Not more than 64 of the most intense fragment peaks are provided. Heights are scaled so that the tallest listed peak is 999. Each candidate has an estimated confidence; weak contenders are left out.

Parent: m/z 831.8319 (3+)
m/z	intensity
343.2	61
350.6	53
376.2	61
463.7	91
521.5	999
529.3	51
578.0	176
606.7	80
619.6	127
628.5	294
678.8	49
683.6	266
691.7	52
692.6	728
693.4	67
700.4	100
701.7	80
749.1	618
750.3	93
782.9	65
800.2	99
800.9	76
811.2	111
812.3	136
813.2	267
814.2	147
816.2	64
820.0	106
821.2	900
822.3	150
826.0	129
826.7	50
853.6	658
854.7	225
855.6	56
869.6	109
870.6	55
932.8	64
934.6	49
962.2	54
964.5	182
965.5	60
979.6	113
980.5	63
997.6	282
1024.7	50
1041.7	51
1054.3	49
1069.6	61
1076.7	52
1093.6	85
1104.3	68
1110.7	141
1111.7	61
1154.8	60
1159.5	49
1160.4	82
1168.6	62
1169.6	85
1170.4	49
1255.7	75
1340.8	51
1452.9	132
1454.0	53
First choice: [TMT6plex]-LK[TMT6plex]PEDITQIQP[Oxidation]QQLVLR
Est. probability: 0.25
Runners-up: none close
Neutral mass: 2492.474 Da
Matched peaks: 343.2 -> b1 | 463.7 -> b4++ | 521.5 -> b5++ | 578.0 -> b6++ | 628.5 -> y5 | 683.6 -> b8-H2O++ or b2-NH3 | 692.6 -> b8++ | 749.1 -> b9++ | 813.2 -> b10++ | 826.0 -> precursor-H2O+++ | 869.6 -> y7 | 870.6 -> y7 M+1 | 997.6 -> y8 | 1024.7 -> b5-NH3 | 1041.7 -> b5 | 1054.3 -> b14++ | 1110.7 -> y9 | 1111.7 -> y9 M+1 | 1154.8 -> b6 | 1160.4 -> b16++ | 1255.7 -> b7 | 1452.9 -> y12 | 1454.0 -> y12 M+1

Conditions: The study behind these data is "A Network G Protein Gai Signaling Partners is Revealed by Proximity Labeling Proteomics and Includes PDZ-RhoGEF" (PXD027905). Source organism: Homo sapiens. The digesting enzyme was trypsin. Instrument: Orbitrap Fusion (fragmentation by CID). Low-resolution MS/MS; allow 0.5 m/z on fragment masses.